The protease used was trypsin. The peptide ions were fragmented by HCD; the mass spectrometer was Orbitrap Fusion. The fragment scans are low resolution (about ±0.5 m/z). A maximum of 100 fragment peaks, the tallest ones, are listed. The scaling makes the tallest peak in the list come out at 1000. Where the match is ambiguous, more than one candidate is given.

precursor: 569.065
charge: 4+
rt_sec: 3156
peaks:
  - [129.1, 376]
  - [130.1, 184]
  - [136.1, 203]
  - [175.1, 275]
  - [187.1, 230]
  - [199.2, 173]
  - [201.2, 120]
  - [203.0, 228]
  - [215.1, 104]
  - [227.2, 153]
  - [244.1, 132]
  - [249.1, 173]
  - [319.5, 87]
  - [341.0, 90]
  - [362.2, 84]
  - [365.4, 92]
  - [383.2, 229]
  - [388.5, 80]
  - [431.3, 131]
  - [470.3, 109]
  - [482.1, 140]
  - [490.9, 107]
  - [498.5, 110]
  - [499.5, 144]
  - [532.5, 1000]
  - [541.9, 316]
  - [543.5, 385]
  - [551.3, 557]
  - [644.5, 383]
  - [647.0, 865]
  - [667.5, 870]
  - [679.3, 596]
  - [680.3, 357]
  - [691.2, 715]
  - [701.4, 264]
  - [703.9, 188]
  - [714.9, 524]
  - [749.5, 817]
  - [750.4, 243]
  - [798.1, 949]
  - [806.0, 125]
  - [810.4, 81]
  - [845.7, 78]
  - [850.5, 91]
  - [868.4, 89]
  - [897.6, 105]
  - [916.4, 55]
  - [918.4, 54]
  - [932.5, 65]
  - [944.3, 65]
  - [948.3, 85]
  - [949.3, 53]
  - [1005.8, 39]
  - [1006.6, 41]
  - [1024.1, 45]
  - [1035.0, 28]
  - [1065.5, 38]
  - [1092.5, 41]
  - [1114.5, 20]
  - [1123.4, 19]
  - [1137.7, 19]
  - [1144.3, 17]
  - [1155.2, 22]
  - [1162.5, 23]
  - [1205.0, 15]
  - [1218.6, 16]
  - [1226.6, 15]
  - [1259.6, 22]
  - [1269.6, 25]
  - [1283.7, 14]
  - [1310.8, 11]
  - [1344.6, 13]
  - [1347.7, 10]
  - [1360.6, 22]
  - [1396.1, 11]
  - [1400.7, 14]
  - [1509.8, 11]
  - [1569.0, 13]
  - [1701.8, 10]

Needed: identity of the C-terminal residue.
That is arginine (R).

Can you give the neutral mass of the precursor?
2272.231 Da = 4 × (m/z − 1.00728).

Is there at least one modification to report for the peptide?
No, there is none to report.

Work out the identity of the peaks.
  175.1 y1 +R
  543.5 y10^2
  644.5 y12^2 +SD
  1400.7 y13 +I
  749.5 y14^2 +P
  798.1 y15^2 +P
  532.5 y15^3
  897.6 y17^2 +AQ
  383.2 b3 +RPE
  551.3 b5 +PA
  679.3 b6 +Q
  1259.6 b12
  1269.6 y12-H2O
  129.1 a1

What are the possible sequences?
- RPEPAQPPISDARSDLLAAIR [near certain, 99%]

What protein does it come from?
Actin-binding protein WASF3 (Wasf3, Q8VHI6), residues 428 to 448.

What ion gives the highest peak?
The annotation at m/z 532.5 is y15^3, which stands for the last 15 residues (PPISDARSDLLAAIR), charge 3+.